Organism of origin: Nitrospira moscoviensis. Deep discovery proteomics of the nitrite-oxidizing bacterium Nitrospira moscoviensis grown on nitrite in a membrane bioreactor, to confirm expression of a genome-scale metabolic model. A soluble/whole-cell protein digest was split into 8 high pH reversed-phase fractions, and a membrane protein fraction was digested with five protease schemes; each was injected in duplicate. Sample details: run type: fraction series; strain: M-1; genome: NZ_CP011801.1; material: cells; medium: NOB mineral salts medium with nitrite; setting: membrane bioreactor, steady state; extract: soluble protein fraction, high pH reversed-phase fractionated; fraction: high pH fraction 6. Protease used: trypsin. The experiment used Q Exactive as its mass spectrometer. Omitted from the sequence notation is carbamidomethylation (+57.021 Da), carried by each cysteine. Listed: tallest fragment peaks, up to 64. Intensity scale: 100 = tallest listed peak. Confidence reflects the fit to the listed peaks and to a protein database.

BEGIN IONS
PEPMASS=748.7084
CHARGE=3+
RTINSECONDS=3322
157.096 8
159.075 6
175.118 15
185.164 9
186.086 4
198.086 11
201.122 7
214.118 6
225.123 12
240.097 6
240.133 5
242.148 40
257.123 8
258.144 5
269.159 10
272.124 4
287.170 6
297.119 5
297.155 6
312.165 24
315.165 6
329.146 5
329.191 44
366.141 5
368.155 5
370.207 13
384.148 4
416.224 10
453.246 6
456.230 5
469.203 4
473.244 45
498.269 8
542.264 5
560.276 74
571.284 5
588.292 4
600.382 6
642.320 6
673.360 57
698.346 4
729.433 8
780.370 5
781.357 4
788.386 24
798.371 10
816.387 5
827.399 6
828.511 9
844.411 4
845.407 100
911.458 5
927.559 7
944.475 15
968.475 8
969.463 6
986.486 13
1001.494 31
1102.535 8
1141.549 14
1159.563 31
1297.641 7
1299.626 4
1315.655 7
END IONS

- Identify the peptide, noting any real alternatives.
  LQQGASGSSLGVGTGVGDISGSPGR, 99%

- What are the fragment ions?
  {"y_1": 175.118, "y_3": 329.191, "y_4": 416.224, "y_5": 473.244, "y_6": 560.276, "y_7": 673.360, "y_8": 788.386, "y_9": 845.407, "y_10": 944.475, "y_11": 1001.494, "y_12": 1102.535, "y_13": 1159.563, "y_15": 1315.655, "b_2": 242.148, "b_3": 370.207, "b_5": 498.269, "b_7": 642.320, "b_9": 816.387, "b_11": 986.486, "y_3-NH3": 312.165, "y_6-H2O": 542.264, "y_9-H2O": 827.399, "y_13-H2O": 1141.549, "y_13-H2O^2": 571.284, "y_15-H2O": 1297.641, "b_2-NH3": 225.123, "b_9-H2O": 798.371, "b_10-H2O": 911.458, "b_11-H2O": 968.475, "b_11-NH3": 969.463, "int GV": 157.096, "int AS": 159.075, "int QG": 186.086, "int SL": 201.122, "int GVG": 214.118, "int SLG-H2O": 240.133, "int QQ": 257.123, "int SLG": 258.144, "int VGD": 272.124, "int GVGT": 315.165, "int GVGD": 329.146}